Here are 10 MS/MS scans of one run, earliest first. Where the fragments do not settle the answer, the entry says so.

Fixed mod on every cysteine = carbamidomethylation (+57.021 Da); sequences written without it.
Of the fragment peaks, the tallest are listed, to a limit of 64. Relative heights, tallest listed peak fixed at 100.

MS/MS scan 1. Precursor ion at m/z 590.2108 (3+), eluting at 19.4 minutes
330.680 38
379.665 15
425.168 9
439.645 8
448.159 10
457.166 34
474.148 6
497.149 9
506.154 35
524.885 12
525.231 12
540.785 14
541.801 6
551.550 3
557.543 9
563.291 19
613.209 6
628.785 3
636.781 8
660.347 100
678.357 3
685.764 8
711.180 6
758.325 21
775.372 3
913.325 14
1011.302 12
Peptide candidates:
  YHGHS[Phospho]M[Oxidation]SDPGVS[Phospho]YR (prob. 70%)
  YHGHSM[Oxidation]S[Phospho]DPGVS[Phospho]YR (prob. 20%)
The doubt is over which residue is modified.
Neutral mass: 1767.611 Da
Annotation, taking the likeliest candidate: y(6)-H3PO4++ (330.680), y(6)++ (379.665), b(8)-H3PO4++ (457.166), b(8)-H2O++ (497.149), b(8)++ (506.154), precursor-H3PO4+++ (557.543), y(5)-H3PO4 (563.291), y(6)-H3PO4 (660.347), y(12)-H3PO4++ (685.764), y(6) (758.325), y(7)-H3PO4 (775.372), b(8)-H3PO4 (913.325), b(8) (1011.302)

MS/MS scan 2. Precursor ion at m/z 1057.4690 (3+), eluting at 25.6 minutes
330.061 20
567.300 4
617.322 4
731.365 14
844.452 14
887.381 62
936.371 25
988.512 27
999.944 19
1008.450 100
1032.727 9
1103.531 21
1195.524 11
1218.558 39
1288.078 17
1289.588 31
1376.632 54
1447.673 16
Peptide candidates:
  AVGAQASVGS[Phospho]RSEGEGEAASADDGSLNTSGAGPK (prob. 30%)
  AVGAQAS[Phospho]VGSRSEGEGEAASADDGSLNTSGAGPK (prob. 30%)
  AVGAQASVGSRS[Phospho]EGEGEAASADDGSLNTSGAGPK (prob. 30%)
The doubt is over which residue is modified.
Organism: Homo sapiens | Neutral mass: 3169.385 Da
Annotation, taking the likeliest candidate: b(7)-H2O (567.300), y(7) (617.322), y(8) (731.365), y(9) (844.452), y(11) (988.512), y(12) (1103.531), y(13) (1218.558), y(28)-H3PO4++ (1288.078), y(14) (1289.588), y(15) (1376.632), y(16) (1447.673)

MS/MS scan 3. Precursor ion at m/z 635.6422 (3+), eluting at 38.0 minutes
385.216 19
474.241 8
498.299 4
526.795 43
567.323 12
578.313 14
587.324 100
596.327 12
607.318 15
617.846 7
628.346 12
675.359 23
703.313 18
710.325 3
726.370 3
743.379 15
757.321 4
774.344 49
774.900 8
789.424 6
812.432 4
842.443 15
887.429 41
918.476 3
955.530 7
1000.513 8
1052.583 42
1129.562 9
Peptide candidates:
  ETNLDS[Phospho]LPLVDTHSKR (prob. 90%)
Molecular formula: C77H130N23O31P | Matched intensity: 32% | Bond coverage: 5 of 15 | Organism: Homo sapiens | Neutral mass: 1903.905 Da
Annotation: y(9)++ (526.795), y(11)-H3PO4++ (617.846), y(5) (628.346), y(12)-H3PO4++ (675.359), y(6) (743.379), y(7) (842.443), y(8) (955.530), y(9) (1052.583)

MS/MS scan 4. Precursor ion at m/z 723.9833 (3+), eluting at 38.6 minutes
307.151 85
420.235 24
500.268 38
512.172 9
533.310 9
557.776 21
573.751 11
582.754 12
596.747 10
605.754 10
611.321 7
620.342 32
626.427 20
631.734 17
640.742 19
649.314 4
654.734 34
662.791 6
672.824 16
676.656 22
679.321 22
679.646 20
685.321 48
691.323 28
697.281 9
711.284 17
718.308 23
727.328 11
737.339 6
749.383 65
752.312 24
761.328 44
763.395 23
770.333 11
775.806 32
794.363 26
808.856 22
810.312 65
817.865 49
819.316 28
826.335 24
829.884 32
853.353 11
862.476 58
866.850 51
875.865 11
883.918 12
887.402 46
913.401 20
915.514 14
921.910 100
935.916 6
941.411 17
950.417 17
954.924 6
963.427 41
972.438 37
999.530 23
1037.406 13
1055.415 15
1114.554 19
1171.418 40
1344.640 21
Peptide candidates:
  KTS[Phospho]DANETEDHLESLICK (prob. 85%)
  KT[Phospho]SDANETEDHLESLICK (prob. 10%)
The doubt is over which residue is modified.
Molecular formula: C85H141N24O38PS | Matched intensity: 60% | Bond coverage: 12 of 17 | Organism: Homo sapiens | Neutral mass: 2168.928 Da
Annotation, taking the likeliest candidate: y(3) (420.235), y(8)++ (500.268), b(4) (512.172), y(4) (533.310), y(9)++ (557.776), b(11)-H3PO4++ (605.754), y(5) (620.342), b(11)++ (654.734), y(11)++ (672.824), precursor-H3PO4+++ (691.323), b(12)++ (711.284), precursor-NH3+++ (718.308), y(12)++ (737.339), y(6) (749.383), b(14)-H3PO4++ (770.333), b(13)++ (775.806), y(13)++ (794.363), b(14)-H2O++ (810.312), b(14)++ (819.316), y(14)++ (829.884), y(7) (862.476), b(15)-H2O++ (866.850), b(15)++ (875.865), y(15)++ (887.402), y(16)-H3PO4++ (921.910), b(17)-H3PO4++ (963.427), y(17)-H3PO4++ (972.438), y(8) (999.530), y(9) (1114.554), b(10) (1171.418), y(11) (1344.640)

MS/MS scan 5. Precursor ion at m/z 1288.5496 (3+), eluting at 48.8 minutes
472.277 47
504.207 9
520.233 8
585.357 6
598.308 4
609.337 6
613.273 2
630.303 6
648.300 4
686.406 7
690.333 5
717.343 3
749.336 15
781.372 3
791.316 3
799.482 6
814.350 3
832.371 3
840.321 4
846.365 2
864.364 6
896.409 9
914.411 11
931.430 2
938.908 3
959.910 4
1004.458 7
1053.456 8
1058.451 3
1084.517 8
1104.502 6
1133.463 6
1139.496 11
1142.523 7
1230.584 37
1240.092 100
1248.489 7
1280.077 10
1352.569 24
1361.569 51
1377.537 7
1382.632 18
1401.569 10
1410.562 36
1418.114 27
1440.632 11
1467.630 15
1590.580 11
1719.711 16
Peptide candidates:
  DVISNTSDVIGTCEAADVAQKVDEDS[Phospho]AEDTQSNDGK (prob. 90%)
Molecular formula: C150H244N43O72PS | Matched intensity: 41% | Bond coverage: 10 of 35 | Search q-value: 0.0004 | Organism: Homo sapiens | Neutral mass: 3862.627 Da
Annotation: y(5) (520.233), b(6)-NH3 (613.273), b(6) (630.303), y(6) (648.300), b(7) (717.343), y(7) (749.336), b(8)-H2O (814.350), b(8) (832.371), y(8)-H2O (846.365), y(8) (864.364), b(9)-NH3 (914.411), b(9) (931.430), y(18)-H3PO4++ (959.910), y(19)++ (1058.451), b(11)-NH3 (1084.517), y(11)-H3PO4 (1133.463), y(12)-H3PO4 (1248.489), y(26)-H3PO4++ (1361.569), y(13)-H3PO4 (1377.537), y(26)-H2O++ (1401.569), y(26)++ (1410.562), y(27)-H3PO4++ (1418.114), y(28)-H3PO4++ (1467.630), y(16)-H3PO4 (1719.711)

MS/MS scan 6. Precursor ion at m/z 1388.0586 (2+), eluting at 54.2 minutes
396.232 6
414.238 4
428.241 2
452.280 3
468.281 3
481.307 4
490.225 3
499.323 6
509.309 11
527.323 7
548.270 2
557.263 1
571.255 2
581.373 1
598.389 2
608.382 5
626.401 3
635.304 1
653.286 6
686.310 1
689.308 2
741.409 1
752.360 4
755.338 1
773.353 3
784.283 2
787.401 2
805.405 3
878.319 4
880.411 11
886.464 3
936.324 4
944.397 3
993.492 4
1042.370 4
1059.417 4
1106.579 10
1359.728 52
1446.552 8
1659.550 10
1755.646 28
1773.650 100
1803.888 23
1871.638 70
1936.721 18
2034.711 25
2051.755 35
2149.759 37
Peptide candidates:
  GSLVGLVDYPDDEEEDEEEESS[Phospho]PR (prob. 70%)
  GSLVGLVDYPDDEEEDEEEES[Phospho]SPR (prob. 20%)
The doubt is over which residue is modified.
Organism: Homo sapiens | Neutral mass: 2774.103 Da
Annotation, taking the likeliest candidate: b(5)-H2O (396.232), b(5) (414.238), a(6) (499.323), b(6)-H2O (509.309), b(6) (527.323), y(5)-H3PO4 (557.263), b(7)-H2O (608.382), y(6)-H3PO4 (686.310), b(8) (741.409), y(6) (784.283), b(9)-H2O (886.464), y(15)++ (936.324), y(8)-H3PO4 (944.397), y(8) (1042.370), y(9)-H3PO4 (1059.417), y(12)-H3PO4 (1446.552), y(13) (1659.550), y(15)-H3PO4 (1773.650), y(15) (1871.638), y(16)-H3PO4 (1936.721), y(16) (2034.711), y(17)-H3PO4 (2051.755), y(17) (2149.759)

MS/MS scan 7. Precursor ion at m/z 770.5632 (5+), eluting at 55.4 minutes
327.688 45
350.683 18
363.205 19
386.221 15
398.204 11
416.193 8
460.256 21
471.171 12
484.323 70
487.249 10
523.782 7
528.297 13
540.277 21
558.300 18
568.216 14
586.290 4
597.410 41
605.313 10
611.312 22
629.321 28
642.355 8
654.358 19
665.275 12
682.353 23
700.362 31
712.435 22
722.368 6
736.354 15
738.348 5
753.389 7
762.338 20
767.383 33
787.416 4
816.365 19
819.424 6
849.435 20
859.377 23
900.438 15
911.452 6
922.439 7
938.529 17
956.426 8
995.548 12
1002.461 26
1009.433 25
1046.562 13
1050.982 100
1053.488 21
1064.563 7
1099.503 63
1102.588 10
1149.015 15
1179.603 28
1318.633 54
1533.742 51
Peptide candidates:
  TAATAAAAAAEPPAPPPPPPPEEDPEQDS[Phospho]GPEDLPLVR (prob. 90%)
Molecular formula: C165H255N42O62P | Matched intensity: 60% | Bond coverage: 10 of 37 | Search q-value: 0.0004 | Organism: Homo sapiens | Neutral mass: 3847.780 Da
Annotation: b(5)-H2O (398.204), int(PPAPP) (460.256), int(PEED) (471.171), y(4) (484.323), b(6) (487.249), b(7)-H2O (540.277), y(5) (597.410), b(8)-H2O (611.312), b(8) (629.321), int(PPPEED) (665.275), b(9)-H2O (682.353), b(9) (700.362), y(6) (712.435), b(10)-H2O (753.389), y(14)-H3PO4++ (767.383), y(14)++ (816.365), b(11) (900.438), y(8) (938.529), y(9) (995.548), y(18)-H3PO4++ (1002.461), y(19)-H3PO4++ (1050.982), y(10)-H3PO4 (1064.563), y(20)-H3PO4++ (1099.503), y(11)-H3PO4 (1179.603), y(14)-H3PO4 (1533.742)

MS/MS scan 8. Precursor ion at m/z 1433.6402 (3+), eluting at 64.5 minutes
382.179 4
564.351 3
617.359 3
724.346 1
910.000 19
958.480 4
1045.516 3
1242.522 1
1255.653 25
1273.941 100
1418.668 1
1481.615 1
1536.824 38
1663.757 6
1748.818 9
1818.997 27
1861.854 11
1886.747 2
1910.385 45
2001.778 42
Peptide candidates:
  SS[Phospho]PQPPEGLTEMEEEEEEEQDPGKPALPLSPEDLESLR (prob. 75%)
  S[Phospho]SPQPPEGLTEMEEEEEEEQDPGKPALPLSPEDLESLR (prob. 15%)
The doubt is over which residue is modified.
Organism: Homo sapiens | Neutral mass: 4297.899 Da
Annotation, taking the likeliest candidate: int(PGKPAL) (564.351), y(5) (617.359), y(17)++ (910.000), y(8) (958.480), y(9) (1045.516), y(11) (1255.653), y(25)++ (1418.668), y(14) (1536.824), y(29)++ (1663.757), y(31)++ (1748.818), y(17) (1818.997), y(33)++ (1861.854), y(34)++ (1910.385)

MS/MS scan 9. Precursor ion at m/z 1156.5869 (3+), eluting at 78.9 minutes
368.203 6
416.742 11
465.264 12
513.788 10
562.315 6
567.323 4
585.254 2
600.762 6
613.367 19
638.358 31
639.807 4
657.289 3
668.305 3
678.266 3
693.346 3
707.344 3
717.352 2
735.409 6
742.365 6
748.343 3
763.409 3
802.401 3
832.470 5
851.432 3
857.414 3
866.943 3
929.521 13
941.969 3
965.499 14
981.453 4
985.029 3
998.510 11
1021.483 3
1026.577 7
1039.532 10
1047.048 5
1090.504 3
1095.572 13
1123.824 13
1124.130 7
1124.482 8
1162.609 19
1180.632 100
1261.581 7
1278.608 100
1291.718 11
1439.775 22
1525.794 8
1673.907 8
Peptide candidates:
  ALRPEAPPPPPPAFSFQEFLPSLNSS[Phospho]PLDIR (prob. 70%)
  ALRPEAPPPPPPAFSFQEFLPSLNS[Phospho]SPLDIR (prob. 15%)
The doubt is over which residue is modified.
Organism: Homo sapiens | Neutral mass: 3466.739 Da
Annotation, taking the likeliest candidate: b(8)++ (416.742), b(9)++ (465.264), b(10)++ (513.788), b(11)++ (562.315), b(5) (567.323), y(5) (613.367), b(6) (638.358), y(11)++ (639.807), b(7) (735.409), b(15)++ (763.409), b(8) (832.470), b(9) (929.521), b(18)++ (965.499), y(8) (981.453), b(10) (1026.577), b(20)++ (1095.572), y(11)-H3PO4 (1180.632), y(11)-NH3 (1261.581), y(11) (1278.608), b(13) (1291.718), b(15) (1525.794)

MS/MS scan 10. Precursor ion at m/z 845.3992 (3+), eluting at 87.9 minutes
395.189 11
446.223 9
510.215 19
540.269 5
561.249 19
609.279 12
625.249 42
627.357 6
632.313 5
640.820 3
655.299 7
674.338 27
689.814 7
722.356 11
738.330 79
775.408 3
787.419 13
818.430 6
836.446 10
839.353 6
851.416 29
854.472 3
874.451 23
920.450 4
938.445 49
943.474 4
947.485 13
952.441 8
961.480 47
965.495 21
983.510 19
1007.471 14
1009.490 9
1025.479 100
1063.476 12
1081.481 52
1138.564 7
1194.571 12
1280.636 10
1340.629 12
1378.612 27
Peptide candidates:
  EKVS[Phospho]SIDLEIDSLSSLLDDM[Oxidation]TK (prob. 55%)
  EKVSS[Phospho]IDLEIDSLSSLLDDM[Oxidation]TK (prob. 45%)
The doubt is over which residue is modified.
Organism: Homo sapiens | Neutral mass: 2533.176 Da
Annotation, taking the likeliest candidate: y(3) (395.189), y(4)-CH4SO (446.223), y(4) (510.215), y(5)-CH4SO (561.249), y(5) (625.249), b(11)++ (655.299), y(6)-CH4SO (674.338), b(12)-H2O++ (689.814), y(6) (738.330), y(7)-CH4SO (787.419), b(7) (839.353), y(7) (851.416), b(8)-H3PO4 (854.472), y(8)-CH4SO (874.451), y(8)-H2O (920.450), y(8) (938.445), b(8) (952.441), y(9)-CH4SO (961.480), b(9)-H3PO4 (983.510), y(9)-H2O (1007.471), y(9) (1025.479), b(9)-H2O (1063.476), b(9) (1081.481), y(10) (1138.564), b(10) (1194.571), y(12) (1340.629), b(12)-H2O (1378.612)

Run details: This sample is of Homo sapiens origin. Recorded for this sample: strain: P31/FUJ; material: acute myeloid leukaemia cell line cells; health: acute myeloid leukaemia; treatment: cytarabine; dose: 2 µM; time: 24 h; extract: phosphopeptide enrichment (TiO2). Protein digestion was performed with trypsin. The mass spectrometer used for acquisition was Q Exactive.